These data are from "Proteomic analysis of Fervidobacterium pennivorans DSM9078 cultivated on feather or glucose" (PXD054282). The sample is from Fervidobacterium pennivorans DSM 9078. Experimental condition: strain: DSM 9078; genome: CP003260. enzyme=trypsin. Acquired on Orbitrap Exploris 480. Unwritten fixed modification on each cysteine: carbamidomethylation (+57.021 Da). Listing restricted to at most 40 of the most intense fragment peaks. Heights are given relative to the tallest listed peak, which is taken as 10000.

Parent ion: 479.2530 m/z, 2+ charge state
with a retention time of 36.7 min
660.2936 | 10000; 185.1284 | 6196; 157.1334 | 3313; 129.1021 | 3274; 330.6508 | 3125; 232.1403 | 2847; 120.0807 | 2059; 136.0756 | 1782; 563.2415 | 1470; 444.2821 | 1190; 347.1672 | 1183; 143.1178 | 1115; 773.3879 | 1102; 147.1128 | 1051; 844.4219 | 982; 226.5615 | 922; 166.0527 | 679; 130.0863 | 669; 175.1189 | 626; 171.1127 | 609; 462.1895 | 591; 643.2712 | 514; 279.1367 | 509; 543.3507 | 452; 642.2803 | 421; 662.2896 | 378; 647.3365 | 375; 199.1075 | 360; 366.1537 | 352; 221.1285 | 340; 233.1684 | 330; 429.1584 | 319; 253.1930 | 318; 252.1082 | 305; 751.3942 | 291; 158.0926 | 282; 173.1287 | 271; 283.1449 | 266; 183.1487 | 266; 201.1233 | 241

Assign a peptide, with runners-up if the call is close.
IAIPTDDGR
How sure: very high
Also possible: none found

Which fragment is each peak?
y1 +R 175.12
y2 +G 232.14
y3 +D 347.17
y4 +D 462.19
y5 +T 563.24
y6 +P 660.29
y6²⁺ 330.65
y8 +AI 844.42
b2 +IA 185.13
y1-NH3 158.09
y6-H2O 642.28
y6-NH3 643.27
a2 157.13
int. PT-CO 171.11
int. PT 199.11
int. PTDD 429.16